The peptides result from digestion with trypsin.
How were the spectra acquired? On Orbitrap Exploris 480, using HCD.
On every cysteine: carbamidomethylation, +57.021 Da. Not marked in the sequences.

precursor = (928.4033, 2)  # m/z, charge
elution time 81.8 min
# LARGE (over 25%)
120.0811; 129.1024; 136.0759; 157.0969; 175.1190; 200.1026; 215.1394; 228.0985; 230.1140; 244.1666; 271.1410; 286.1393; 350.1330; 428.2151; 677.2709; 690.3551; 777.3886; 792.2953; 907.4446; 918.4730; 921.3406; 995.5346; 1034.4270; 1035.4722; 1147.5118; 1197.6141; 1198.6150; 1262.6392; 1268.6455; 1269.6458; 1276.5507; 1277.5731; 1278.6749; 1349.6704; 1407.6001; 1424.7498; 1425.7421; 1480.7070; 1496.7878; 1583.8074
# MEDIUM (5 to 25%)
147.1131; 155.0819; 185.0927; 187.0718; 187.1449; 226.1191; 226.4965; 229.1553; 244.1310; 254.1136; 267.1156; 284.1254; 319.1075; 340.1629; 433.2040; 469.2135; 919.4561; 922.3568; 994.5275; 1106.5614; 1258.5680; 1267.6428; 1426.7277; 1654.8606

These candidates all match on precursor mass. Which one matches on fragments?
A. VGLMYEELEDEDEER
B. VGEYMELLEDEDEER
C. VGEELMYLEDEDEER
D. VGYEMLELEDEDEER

It's B: VGEYMELLEDEDEER.

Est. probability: 99%
Annotated peaks:
y1: 175.1190
y3: 433.2040
y5: 677.2709
y6: 792.2953
y7: 921.3406
y8: 1034.4270
y9: 1147.5118
y10: 1276.5507
y11: 1407.6001
b2: 157.0969
b3: 286.1393
a2: 129.1024
internal GEY: 350.1330
imm(Y): 136.0759